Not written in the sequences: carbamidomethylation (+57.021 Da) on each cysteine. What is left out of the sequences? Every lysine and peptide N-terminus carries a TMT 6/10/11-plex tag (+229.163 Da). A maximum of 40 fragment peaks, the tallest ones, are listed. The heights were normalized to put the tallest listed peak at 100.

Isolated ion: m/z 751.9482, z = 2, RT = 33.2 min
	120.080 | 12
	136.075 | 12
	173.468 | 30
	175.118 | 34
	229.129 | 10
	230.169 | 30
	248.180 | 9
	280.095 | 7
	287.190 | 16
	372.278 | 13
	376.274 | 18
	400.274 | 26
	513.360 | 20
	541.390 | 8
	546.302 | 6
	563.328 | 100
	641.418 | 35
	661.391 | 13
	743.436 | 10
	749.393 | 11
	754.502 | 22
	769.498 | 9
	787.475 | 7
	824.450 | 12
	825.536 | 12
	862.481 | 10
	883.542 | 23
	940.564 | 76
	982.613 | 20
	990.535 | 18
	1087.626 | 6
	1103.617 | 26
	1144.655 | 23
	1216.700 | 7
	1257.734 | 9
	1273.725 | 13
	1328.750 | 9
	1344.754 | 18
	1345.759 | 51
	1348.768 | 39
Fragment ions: 175.118 (y1 +R), 563.328 (y5), 749.393 (y7 +AD), 862.481 (y8 +I), 990.535 (y9 +Q), 1103.617 (y10 +L), 1216.700 (y11 +I), 287.190 (b1 +G), 400.274 (b2 +I), 513.360 (b3 +L), 641.418 (b4 +Q), 754.502 (b5 +I), 825.536 (b6 +A), 940.564 (b7 +D), 1087.626 (b8 +F), 1144.655 (b9 +G), 1257.734 (b10 +L), 229.129 (y2-17), 546.302 (y5-17), 372.278 (a2), 743.436 (precursor-17(2+)), 120.080 (imm. F), 230.169 (tag ion)
Ranked matches:
#1 GILQIADFGLAR: confident
Modified residues: only the fixed ones
Calculated monoisotopic mass: 1501.8820 Da
Matched intensity: 64%
Bonds covered: 11 of 11
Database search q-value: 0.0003
Protein's organism: Chaetomium thermophilum
Measured neutral mass: 1501.882 Da
Order not shown by the fragments: none

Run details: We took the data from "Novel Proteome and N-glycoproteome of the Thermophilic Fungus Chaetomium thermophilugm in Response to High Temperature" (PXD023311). The sample is from Thermochaetoides thermophila. The sample: strain: CGMCC 3.17990; material: mycelium; medium: CCM medium; time: 3 days growth; temperature: 30, 50 and 55 °C mixed in one TMT set; fraction: 8. Protease: trypsin. Which instrument and fragmentation? Q Exactive Plus and HCD.